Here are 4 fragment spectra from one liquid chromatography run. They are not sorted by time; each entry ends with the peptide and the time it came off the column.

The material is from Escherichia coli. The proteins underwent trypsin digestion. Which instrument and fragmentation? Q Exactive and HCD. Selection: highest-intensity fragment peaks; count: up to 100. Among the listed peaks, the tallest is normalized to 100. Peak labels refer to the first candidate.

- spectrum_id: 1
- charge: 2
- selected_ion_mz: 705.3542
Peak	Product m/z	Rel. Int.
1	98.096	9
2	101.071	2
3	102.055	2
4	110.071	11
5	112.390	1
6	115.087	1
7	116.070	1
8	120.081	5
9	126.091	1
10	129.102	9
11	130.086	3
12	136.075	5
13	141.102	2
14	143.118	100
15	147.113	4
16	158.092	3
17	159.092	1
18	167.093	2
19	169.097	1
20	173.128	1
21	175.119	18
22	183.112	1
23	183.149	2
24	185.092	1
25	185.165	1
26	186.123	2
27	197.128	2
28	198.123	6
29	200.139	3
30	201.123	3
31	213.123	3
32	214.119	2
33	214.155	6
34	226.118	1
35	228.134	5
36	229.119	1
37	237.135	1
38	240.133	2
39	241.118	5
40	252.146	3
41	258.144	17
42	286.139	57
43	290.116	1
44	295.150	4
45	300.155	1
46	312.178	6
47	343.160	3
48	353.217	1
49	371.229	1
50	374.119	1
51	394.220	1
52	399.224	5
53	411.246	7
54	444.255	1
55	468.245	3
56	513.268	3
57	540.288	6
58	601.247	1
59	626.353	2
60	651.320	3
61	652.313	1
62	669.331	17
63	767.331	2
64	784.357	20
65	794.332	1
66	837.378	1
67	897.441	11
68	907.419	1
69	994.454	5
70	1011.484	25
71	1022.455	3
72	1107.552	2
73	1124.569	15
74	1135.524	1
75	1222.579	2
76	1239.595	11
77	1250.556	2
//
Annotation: 143.118 is a1 | 286.139 is b2 | 1011.484 is y8 | 784.357 is y6 | 175.119 is y1 | 669.331 is y5 | 258.144 is a2 | 1124.569 is y9 | 1239.595 is y10 | 897.441 is y7 | 110.071 is imm. H | 411.246 is y3 | 540.288 is y4 | 312.178 is y2 | 399.224 is b3 | 228.134 is internal IN | 994.454 is y8-NH3 | 295.150 is y2-NH3 | 158.092 is y1-NH3 | 200.139 is internal IN-CO | 201.123 is internal DI-CO | 513.268 is b4 | 651.320 is y5-H2O | 343.160 is internal DIN | 626.353 is b5 | 767.331 is y6-NH3 | 102.055 is imm. E | 1222.579 is y10-NH3 | 237.135 is internal VH | 374.119 is internal DEE | 371.229 is a3 | 229.119 is internal DI | 394.220 is y3-NH3
Leading candidate: [Carbamidomethyl]-LDINIDEEVHR
Probability: 0.90
Recorded at 44.2 min

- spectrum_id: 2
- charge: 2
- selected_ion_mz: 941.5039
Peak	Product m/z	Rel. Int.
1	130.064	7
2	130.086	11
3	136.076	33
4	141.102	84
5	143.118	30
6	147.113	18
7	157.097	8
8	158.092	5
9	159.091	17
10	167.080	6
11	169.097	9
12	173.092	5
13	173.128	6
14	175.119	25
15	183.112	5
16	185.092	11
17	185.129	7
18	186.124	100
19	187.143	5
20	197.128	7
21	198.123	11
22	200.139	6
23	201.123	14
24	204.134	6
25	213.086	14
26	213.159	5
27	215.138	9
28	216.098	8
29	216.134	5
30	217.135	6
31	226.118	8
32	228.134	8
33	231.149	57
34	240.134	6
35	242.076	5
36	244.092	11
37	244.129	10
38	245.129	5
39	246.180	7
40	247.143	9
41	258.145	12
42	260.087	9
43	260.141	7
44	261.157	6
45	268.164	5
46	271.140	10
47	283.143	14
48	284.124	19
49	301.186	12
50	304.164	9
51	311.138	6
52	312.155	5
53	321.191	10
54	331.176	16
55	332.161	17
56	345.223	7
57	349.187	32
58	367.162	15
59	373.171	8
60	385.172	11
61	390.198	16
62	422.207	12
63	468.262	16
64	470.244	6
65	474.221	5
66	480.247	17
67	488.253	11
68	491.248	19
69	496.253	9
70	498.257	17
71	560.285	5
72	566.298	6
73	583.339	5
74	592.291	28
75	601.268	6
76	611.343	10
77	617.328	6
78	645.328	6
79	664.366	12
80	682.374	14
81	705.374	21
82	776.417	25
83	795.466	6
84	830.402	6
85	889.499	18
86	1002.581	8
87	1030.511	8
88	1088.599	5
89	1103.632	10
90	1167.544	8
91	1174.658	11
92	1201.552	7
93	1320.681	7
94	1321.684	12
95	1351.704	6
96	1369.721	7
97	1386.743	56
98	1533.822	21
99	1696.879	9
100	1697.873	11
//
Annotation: 186.124 is b1 | 1386.743 is y13 | 136.076 is imm. Y | 349.187 is b2 | 592.291 is y5 | 776.417 is y7 | 705.374 is y6 | 1533.822 is y14 | 491.248 is y4 | 284.124 is internal PDA | 147.113 is y1 | 889.499 is y8 | 498.257 is internal PDATI | 332.161 is b2-NH3 | 468.262 is a3 | 390.198 is y3 | 331.176 is b2-H2O | 283.143 is internal YF-CO | 213.086 is internal PD | 258.145 is y2-H2O | 130.086 is y1-NH3 | 1697.873 is y15 iso1 | 185.092 is internal PD-CO | 385.172 is internal PDAT | 244.092 is internal NE | 1174.658 is y11 | 488.253 is b8-H2O++ | 321.191 is a2 | 1103.632 is y10 | 611.343 is internal PDATIL | 215.138 is internal TI | 1696.879 is y15 | 496.253 is b3 | 373.171 is y3-NH3 | 1002.581 is y9 | 216.098 is internal TN | 1369.721 is y13-NH3 | 185.129 is internal LA | 197.128 is internal TI-H2O | 217.135 is internal FP-CO | 311.138 is internal YF | 245.129 is internal FP | 187.143 is internal TI-CO | 173.092 is internal AT | 474.221 is y4-NH3
Leading candidate: [Carbamidomethyl]-KYFPDATILALTTNEK
Probability: 0.90
Recorded at 64.3 min

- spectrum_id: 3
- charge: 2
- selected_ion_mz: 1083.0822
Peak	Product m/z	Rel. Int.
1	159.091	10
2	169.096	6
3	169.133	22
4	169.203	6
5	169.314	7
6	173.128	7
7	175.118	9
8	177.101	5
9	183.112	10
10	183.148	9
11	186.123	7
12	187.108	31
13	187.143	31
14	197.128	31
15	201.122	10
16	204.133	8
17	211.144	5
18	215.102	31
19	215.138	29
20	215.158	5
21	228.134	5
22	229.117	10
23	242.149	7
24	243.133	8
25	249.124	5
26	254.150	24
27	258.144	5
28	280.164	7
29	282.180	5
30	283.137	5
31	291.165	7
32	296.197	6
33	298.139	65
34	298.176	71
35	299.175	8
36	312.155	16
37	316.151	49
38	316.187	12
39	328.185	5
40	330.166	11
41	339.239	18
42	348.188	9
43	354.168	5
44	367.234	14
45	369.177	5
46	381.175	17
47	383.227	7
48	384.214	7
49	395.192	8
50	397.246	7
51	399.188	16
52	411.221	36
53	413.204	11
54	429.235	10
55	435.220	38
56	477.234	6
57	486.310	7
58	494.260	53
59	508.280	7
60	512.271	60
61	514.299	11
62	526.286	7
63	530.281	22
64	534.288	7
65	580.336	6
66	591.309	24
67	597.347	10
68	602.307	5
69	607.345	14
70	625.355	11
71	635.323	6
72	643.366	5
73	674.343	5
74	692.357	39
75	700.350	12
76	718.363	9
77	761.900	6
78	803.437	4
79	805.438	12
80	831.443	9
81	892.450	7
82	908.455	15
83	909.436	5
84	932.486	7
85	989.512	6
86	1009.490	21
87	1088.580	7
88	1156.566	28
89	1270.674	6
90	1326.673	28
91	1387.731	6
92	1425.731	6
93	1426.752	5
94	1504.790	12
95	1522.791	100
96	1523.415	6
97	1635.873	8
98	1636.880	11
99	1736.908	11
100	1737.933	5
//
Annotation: 1522.791 is y16 | 298.176 is internal TLT-H2O | 298.139 is b3-H2O | 512.271 is b5-H2O | 316.151 is b3 | 692.357 is y8 | 435.220 is y5 | 411.221 is b4-H2O | 187.143 is internal TL-CO | 197.128 is internal PV | 215.102 is b2 | 187.108 is a2 | 215.138 is internal TL | 1326.673 is y14 | 1156.566 is y12 | 591.309 is y7 | 254.150 is internal PVG | 169.133 is internal PV-CO | 530.281 is b5 | 1009.490 is y11 | 908.455 is y10 | 367.234 is internal LPVG | 1504.790 is y16-H2O | 805.438 is y9 | 316.187 is internal TLT | 625.355 is b6-H2O | 1636.880 is y17 iso1 | 1736.908 is y18 | 514.299 is internal PVGLF | 183.112 is internal VT-H2O | 201.122 is internal VT | 429.235 is b4 | 348.188 is y4 | 183.148 is internal LP-CO | 1635.873 is y17 | 204.133 is y2 | 173.128 is internal VT-CO | 186.123 is y2-H2O | 534.288 is y6 | 291.165 is y3 | 1425.731 is y15 | 761.900 is y16++ | 635.323 is y13++ | 643.366 is b6 | 211.144 is internal LP | 258.144 is internal TGV | 674.343 is y8-H2O | 249.124 is internal FT
Leading candidate: DVTLTLPVGLFTCITGVSGSGK
Probability: 0.99
Recorded at 82.7 min

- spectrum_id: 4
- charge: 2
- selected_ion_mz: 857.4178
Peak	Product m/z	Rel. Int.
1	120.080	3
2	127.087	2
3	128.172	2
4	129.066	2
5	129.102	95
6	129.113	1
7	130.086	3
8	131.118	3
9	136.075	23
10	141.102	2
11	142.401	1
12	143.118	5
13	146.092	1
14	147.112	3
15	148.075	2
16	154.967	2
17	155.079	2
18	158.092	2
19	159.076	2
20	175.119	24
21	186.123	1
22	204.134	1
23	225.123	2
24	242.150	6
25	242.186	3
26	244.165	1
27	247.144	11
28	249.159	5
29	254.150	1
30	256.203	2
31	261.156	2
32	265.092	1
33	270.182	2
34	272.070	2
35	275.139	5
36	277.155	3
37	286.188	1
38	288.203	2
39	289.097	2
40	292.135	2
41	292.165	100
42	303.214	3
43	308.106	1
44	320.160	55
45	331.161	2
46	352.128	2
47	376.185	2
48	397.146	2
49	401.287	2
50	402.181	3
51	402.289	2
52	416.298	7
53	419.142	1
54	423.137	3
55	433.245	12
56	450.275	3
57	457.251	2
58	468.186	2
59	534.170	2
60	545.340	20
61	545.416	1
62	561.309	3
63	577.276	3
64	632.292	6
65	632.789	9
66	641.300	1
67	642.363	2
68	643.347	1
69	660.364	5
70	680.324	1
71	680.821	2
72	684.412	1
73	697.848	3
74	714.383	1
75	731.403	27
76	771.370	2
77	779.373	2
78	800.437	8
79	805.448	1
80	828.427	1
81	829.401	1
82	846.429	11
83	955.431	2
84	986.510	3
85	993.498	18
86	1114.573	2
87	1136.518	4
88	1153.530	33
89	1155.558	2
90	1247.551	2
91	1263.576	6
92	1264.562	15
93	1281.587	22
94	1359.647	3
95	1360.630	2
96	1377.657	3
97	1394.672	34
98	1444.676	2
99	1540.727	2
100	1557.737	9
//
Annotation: 292.165 is a2 | 129.102 is a1 | 320.160 is b2 | 1394.672 is y11 | 1153.530 is y9 | 731.403 is y6 | 175.119 is y1 | 136.075 is imm. Y | 1281.587 is y10 | 545.340 is y4 | 993.498 is y8 | 1264.562 is y10-NH3 | 433.245 is b3 | 846.429 is y7 | 1557.737 is y12 | 632.789 is y10-NH3++ | 416.298 is y3 | 1263.576 is y10-H2O | 632.292 is y10-H2O++ | 242.150 is internal LQ | 249.159 is internal YL-CO | 660.364 is y5 | 120.080 is imm. F | 561.309 is b4 | 303.214 is y2 | 1377.657 is y11-NH3 | 277.155 is internal YL | 402.181 is internal LQC[Carbamidomethyl] | 242.186 is internal LK | 289.097 is internal QC[Carbamidomethyl] | 158.092 is y1-NH3 | 779.373 is y12++ | 308.106 is internal C[Carbamidomethyl]F | 828.427 is y7-H2O | 286.188 is y2-NH3 | 829.401 is y7-NH3 | 641.300 is y10++ | 714.383 is y6-NH3 | 643.347 is y5-NH3 | 129.113 is imm. R
Leading candidate: [Carbamidomethyl]-VYLQC[Carbamidomethyl]FDADELKR
Probability: 0.90
Recorded at 49.3 min